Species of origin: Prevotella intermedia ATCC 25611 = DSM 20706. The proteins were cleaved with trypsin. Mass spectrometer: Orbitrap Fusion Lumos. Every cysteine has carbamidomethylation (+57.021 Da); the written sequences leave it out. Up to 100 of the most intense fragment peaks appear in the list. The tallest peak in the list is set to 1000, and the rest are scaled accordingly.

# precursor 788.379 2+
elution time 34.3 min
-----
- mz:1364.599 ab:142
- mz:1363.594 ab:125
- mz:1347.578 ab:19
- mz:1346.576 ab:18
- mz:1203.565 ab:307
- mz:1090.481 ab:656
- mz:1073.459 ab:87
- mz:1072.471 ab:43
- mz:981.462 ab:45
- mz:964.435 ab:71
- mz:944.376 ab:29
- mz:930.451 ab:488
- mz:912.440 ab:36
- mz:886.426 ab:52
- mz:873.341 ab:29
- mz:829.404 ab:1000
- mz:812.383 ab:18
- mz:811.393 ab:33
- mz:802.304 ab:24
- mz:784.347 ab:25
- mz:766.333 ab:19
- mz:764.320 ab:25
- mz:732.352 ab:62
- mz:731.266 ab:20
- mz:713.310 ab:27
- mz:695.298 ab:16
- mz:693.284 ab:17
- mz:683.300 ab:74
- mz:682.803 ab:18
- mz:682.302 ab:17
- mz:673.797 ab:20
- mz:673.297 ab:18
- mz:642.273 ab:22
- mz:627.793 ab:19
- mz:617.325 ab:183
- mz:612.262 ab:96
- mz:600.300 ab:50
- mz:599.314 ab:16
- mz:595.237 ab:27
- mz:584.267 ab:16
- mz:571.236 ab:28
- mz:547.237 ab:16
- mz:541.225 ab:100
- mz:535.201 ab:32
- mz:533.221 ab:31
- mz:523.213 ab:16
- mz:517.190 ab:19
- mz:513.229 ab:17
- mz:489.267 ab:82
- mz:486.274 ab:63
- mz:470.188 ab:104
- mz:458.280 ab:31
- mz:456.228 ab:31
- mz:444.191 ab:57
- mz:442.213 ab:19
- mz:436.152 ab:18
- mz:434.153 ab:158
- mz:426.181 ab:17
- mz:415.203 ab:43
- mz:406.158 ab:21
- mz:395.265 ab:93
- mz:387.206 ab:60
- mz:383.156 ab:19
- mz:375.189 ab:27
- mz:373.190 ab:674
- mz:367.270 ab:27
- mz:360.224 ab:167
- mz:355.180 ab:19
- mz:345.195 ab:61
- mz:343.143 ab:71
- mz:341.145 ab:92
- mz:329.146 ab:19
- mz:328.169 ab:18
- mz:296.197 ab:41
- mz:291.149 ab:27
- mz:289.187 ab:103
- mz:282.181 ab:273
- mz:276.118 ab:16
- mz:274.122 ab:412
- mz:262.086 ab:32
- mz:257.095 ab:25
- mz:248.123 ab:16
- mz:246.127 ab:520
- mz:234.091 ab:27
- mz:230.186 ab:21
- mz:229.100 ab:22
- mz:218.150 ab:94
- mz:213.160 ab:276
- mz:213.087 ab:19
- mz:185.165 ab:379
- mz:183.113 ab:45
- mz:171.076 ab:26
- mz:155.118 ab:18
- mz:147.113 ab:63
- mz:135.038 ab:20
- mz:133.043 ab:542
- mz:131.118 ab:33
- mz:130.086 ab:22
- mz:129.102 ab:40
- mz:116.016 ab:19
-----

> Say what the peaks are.
147.113 = y1 +K, 218.150 = y2 +A, 289.187 = y3 +A, 360.224 = y4 +A, 489.267 = y5 +E, 617.325 = y6 +Q, 732.352 = y7 +D, 829.404 = y8 +P, 415.203 = y8(2+), 930.451 = y9 +T, 1090.481 = y10 +C, 1203.565 = y11 +L, 1363.594 = y12 +C, 682.302 = y12(2+), 213.160 = b2 +VL, 373.190 = b3 +C, 486.274 = b4 +L, 129.102 = y1-H2O, 130.086 = y1-NH3, 599.314 = y6-H2O, 600.300 = y6-NH3, 811.393 = y8-H2O, 812.383 = y8-NH3, 912.440 = y9-H2O, 1072.471 = y10-H2O, 1073.459 = y10-NH3, 1346.576 = y12-NH3, 673.297 = y12-H2O(2+), 355.180 = b3-H2O, 185.165 = a2, 345.195 = a3, 458.280 = a4, 213.087 = internal PD, 234.091 = internal CT-CO, 246.127 = internal LC-CO, 262.086 = internal CT, 274.122 = internal LC, 329.146 = internal QEA, 341.145 = internal PDQ, 387.206 = internal LCL, 434.153 = internal CLC, 470.188 = internal PDQE, 535.201 = internal CLCT, 541.225 = internal PDQEA, 547.237 = internal LCLC, 612.262 = internal PDQEAA, 133.043 = immonium C(cam), 673.797 = y12-H2O(2+) M+1, 682.803 = y12(2+) M+1, 1347.578 = y12-NH3 M+1, 1364.599 = y12 M+1

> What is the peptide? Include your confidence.
VLCLCTPDQEAAAK, 0.99

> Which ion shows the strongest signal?
Peak at m/z 829.404, assigned y8: the last 8 residues (PDQEAAAK), charge 1+.

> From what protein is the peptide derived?
Large ribosomal subunit protein uL1 (rplA, A0A0H5B650), residues 75 to 88.